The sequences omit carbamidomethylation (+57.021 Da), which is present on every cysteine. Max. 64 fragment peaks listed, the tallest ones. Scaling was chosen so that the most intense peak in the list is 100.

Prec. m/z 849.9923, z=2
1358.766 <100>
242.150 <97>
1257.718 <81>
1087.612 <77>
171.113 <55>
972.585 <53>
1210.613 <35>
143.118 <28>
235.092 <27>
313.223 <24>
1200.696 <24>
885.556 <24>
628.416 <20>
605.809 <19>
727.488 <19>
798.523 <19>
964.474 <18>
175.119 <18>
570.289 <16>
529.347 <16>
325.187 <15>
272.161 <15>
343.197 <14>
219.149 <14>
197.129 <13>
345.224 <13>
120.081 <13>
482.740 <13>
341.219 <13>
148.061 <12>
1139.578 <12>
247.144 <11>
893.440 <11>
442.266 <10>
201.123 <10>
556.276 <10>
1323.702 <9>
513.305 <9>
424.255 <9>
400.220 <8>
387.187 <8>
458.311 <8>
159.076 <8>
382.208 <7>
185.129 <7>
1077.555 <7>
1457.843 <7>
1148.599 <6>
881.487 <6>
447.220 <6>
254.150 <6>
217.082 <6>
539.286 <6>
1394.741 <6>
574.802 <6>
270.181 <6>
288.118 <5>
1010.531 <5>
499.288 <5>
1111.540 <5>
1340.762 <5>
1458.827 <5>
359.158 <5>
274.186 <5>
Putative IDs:
1. VAAVTGLDSSAVVALAVR	firm, 99%
Modifications: none; Share of listed intensity explained: 70%; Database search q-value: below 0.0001; Order not fixed by the main ion series: V1-A2
Assigned peaks: 175.119 is y1; 274.186 is y2; 345.224 is y3; 458.311 is y4; 529.347 is y5; 628.416 is y6; 727.488 is y7; 798.523 is y8; 885.556 is y9; 972.585 is y10; 1087.612 is y11; 1200.696 is y12; 1257.718 is y13; 1358.766 is y14; 1457.843 is y15; 171.113 is b2; 242.150 is b3; 341.219 is b4; 442.266 is b5; 499.288 is b6; 1340.762 is y14-H2O; 424.255 is b5-H2O; 143.118 is a2; 313.223 is a4; 159.076 is int(TG); 185.129 is int(AL); 201.123 is int(VT); 254.150 is int(AVT-H2O); 270.181 is int(AVV); 272.161 is int(AVT); 343.197 is int(AAVT); 387.187 is int(TGLD)
Further peaks fit a co-eluting peptide: VFPIHSSIEEALAASE, 2+, precursor 850.43. Ions: 148.061 is y1; 235.092 is y2; 247.144 is b2; 881.487 is b8; 1010.531 is b9; 1139.578 is b10; 1210.613 is b11; 1323.702 is b12; 1394.741 is b13

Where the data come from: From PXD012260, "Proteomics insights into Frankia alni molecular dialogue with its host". The sample originates from Frankia alni ACN14a. Proteomic profiling of the nitrogen-fixing actinobacterium Frankia alni ACN14a to define proteins involved in its molecular dialogue with its actinorhizal plant host. Sample conditions: strain: ACN14a. Proteins were digested with trypsin. Data were collected on Q Exactive.